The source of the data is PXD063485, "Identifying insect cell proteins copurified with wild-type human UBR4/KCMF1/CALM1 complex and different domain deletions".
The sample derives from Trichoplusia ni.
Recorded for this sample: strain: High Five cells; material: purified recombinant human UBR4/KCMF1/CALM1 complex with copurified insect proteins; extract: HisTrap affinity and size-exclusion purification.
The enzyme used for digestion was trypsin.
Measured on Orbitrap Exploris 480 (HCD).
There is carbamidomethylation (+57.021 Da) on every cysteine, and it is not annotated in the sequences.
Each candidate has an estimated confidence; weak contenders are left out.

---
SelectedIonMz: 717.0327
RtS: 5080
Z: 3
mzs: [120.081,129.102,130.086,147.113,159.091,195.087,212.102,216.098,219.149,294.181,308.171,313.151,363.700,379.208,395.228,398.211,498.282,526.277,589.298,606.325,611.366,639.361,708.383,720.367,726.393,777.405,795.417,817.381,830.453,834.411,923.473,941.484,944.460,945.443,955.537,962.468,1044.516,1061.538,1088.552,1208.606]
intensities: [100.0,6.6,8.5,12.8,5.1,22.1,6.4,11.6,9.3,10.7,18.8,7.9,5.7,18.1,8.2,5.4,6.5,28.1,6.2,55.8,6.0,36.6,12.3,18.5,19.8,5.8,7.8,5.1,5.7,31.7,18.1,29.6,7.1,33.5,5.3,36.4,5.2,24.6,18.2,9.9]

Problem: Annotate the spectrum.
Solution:
mz,ion
120.08,Imm-F
606.33,y5
639.36,b6
962.47,y8
945.44,y8-17
834.41,y7
941.48,b9
526.28,b5
1061.54,y9
195.09,b2
726.39,b7
308.17,b3
720.37,y6
1088.55,b10
379.21,b4
923.47,b9-18
147.11,y1
708.38,b7-18
216.10,int(SQ)
294.18,y2
1208.61,y10
130.09,y1-17
395.23,y3
313.15,int(PNT)
795.42,b8-18
944.46,y8-18
129.10,y1-18
498.28,a5
212.10,int(NP)
589.30,y5-17
611.37,a6
363.70,b7^2
398.21,b8-18^2
1044.52,y9-17
817.38,y7-17

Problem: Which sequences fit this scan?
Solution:
- GHLAFLSSQFVQNNPNTFK [firm, 99%]

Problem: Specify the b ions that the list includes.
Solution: b2, b3, b4, b5, b6, b7, b9 and b10.